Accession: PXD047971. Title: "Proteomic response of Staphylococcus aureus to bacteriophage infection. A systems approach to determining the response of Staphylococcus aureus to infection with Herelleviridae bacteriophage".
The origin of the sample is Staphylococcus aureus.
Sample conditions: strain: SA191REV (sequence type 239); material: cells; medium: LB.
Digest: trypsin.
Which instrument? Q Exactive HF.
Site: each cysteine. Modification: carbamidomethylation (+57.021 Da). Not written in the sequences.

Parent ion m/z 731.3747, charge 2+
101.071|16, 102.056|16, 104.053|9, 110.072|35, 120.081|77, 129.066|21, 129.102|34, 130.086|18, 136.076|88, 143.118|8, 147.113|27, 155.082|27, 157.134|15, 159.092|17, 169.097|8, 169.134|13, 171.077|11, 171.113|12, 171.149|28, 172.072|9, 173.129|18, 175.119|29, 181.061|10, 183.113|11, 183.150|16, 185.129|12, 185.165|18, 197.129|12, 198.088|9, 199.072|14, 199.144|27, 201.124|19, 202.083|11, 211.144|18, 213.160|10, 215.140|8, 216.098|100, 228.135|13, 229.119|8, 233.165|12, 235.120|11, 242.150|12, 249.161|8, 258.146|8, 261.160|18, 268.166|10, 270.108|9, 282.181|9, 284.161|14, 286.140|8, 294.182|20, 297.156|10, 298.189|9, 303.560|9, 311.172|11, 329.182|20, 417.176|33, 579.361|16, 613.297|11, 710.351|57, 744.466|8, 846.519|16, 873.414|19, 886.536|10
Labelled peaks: 120.081 [immonium F] | 129.102 [y1-H2O] | 130.086 [y1-NH3] | 136.076 [immonium Y] | 147.113 [y1] | 198.088 [b2-H2O] | 199.072 [b2-NH3] | 216.098 [b2] | 294.182 [y2] | 311.172 [b3-H2O] | 329.182 [b3] | 417.176 [internal-PGFD] | 613.297 [y5] | 710.351 [y6] | 873.414 [y7]
Assignment: TNIFIYPGFDFK
Confidence: confident
Runners-up: -
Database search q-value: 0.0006
From protein: S-adenosylmethionine:tRNA ribosyltransferase-isomerase (queA, P65950)
Position in protein: 277-288
Taxon: Staphylococcus aureus
Specificity: one end was not made by the enzyme